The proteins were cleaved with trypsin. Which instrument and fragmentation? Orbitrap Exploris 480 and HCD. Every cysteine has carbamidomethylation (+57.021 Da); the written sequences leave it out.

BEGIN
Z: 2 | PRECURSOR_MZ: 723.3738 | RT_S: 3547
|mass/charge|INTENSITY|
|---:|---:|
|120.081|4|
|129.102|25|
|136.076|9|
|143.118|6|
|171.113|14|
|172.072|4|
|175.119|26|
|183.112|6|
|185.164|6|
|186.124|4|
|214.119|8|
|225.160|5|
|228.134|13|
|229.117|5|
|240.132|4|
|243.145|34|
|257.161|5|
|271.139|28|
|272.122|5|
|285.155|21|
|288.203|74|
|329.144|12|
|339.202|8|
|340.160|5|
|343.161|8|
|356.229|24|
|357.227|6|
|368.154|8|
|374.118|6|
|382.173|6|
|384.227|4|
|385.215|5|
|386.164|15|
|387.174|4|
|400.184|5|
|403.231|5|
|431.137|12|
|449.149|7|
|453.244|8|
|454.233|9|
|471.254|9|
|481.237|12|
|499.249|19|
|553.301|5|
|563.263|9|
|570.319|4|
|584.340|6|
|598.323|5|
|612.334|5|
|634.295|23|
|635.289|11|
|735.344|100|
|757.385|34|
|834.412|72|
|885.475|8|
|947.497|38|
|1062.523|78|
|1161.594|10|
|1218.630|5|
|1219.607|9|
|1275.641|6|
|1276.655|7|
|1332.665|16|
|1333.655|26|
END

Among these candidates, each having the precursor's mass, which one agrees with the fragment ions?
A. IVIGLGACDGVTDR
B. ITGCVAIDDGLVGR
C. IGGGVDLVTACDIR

IGGGVDLVTACDIR, listed as C. Ion matches (b and y): 2 for A, 2 for B and 18 for C.

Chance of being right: 0.99
Explained peaks: [(175.119, "y1"), (288.203, "y2"), (403.231, "y3"), (563.263, "y4"), (634.295, "y5"), (735.344, "y6"), (834.412, "y7"), (947.497, "y8"), (1062.523, "y9"), (1161.594, "y10"), (1275.641, "y12"), (1332.665, "y13"), (171.113, "b2"), (228.134, "b3"), (285.155, "b4"), (384.227, "b5"), (499.249, "b6"), (612.334, "b7"), (385.215, "y3-H2O"), (481.237, "b6-H2O"), (143.118, "a2"), (257.161, "a4"), (356.229, "a5"), (471.254, "a6"), (584.340, "a7"), (172.072, "int. GGG"), (214.119, "int. GGV"), (229.117, "int. DL"), (271.139, "int. GGGV"), (272.122, "int. GVD"), (329.144, "int. GGVD"), (1276.655, "y12 isotope")]